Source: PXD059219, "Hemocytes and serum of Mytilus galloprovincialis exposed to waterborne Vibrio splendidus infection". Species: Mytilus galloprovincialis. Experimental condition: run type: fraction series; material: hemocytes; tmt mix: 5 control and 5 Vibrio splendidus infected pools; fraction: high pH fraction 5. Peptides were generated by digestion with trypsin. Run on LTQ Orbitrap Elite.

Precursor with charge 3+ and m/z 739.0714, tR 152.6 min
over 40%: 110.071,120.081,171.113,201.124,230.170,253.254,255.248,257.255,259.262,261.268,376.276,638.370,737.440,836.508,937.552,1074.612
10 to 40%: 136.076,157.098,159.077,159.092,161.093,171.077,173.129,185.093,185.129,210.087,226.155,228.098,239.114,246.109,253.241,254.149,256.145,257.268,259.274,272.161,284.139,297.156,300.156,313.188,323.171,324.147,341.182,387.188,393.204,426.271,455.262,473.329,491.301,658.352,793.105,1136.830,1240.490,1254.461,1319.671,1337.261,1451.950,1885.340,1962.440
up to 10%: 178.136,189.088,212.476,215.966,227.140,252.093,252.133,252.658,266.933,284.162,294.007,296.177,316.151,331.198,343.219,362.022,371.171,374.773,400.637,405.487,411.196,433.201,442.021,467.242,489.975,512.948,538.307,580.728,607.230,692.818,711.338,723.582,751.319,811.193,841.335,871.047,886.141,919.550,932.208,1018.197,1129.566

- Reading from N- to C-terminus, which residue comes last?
  Lysine, symbol K.

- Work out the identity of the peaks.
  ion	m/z
H immonium	110.071
F immonium	120.081
W immonium	159.092
b2	171.113
int(GTS-H2O)	228.098
whole tag	230.170
int(GTS)	246.109
b3-H2O	254.149
b3	272.161
int(IAD)	300.156
int(DIS)	316.151
b4-H2O	341.182
int(SPW)	371.171
y1	376.276
int(SIAD)	387.188
y2	491.301
y3	638.370
y4	737.440
y5	836.508
y6-H2O	919.550
y6	937.552
y7	1074.612

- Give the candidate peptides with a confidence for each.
  1. LGTSIADISPWHTVVFDK[+229.1629] (prob. 0.99)

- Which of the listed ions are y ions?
  y1, y2, y3, y4, y5, y6 and y7.